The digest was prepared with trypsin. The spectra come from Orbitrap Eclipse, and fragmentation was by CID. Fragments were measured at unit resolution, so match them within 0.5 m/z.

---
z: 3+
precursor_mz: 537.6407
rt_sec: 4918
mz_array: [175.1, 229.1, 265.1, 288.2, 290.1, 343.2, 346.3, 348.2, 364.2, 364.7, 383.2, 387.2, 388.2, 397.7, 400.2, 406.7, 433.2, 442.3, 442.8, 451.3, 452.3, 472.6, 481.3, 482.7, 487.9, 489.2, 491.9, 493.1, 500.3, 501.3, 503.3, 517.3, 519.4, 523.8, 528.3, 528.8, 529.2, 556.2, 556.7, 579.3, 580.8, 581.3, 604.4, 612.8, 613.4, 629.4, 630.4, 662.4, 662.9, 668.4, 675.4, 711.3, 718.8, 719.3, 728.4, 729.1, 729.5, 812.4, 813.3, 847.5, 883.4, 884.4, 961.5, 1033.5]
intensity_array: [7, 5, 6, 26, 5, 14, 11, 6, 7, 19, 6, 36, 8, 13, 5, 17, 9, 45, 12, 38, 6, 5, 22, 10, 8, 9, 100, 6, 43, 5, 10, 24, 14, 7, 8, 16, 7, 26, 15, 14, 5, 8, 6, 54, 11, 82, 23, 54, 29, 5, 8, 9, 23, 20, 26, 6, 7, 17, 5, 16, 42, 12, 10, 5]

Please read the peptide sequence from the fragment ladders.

Precursor m/z = 537.6407, charge = 3+, neutral mass = 1609.900 Da.

From the C-terminus, the y series, with water plus one proton (19.018) as its origin:
y1 175.1: +156.1 = R
y2 288.2: +113.1 = L/I
y3 387.2: +99.0 = V
y4 500.3: +113.1 = L/I
y5 629.4: +129.1 = E
y6 728.4: +99.0 = V
Whole peptide (MH+) minus the last y ion: 882.5 = a gap, left open

The b-ion series, read from the N-terminus, with a start of 1.007 (one proton):
b1 452.3: +451.3 = F with the terminal +304.21
b3 668.4: +216.1 = tentatively D + T, or E + S, order unknown
b5 812.4: +144.0 = tentatively G + S, order unknown
b6 883.4: +71.0 = A

So far the sequence reads [TMTpro]-F[216.1 Da][144.0 Da]AVELVLR, with masses in place of the unread parts. Leu and Ile weigh the same, so both are written L.

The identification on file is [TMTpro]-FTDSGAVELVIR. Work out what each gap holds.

216.1 Da is TD, whose residues add up to 216.075.
144.0 Da is SG, whose residues add up to 144.053.
Calculated mass 1609.900 Da; observed 1609.900 Da.

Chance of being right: 99%
Assigned peaks: 491.9 (b7++), 629.4 (y5), 612.8 (b9++), 662.4 (b10++), 442.3 (b6++), 500.3 (y4), 883.4 (b6), 387.2 (y3), 288.2 (y2), 556.2 (b8++), 728.4 (y6), 718.8 (b11++), 630.4 (y5 isotope), 364.7 (y6++), 406.7 (b5++), 812.4 (b5), 884.4 (b6 isotope), 482.7 (b7-H2O++), 433.2 (b6-H2O++), 388.2 (y3 isotope), 175.1 (y1), 452.3 (b1), 580.8 (y11++), 813.3 (b5 isotope), 400.2 (y7++), 668.4 (b3), 501.3 (y4 isotope)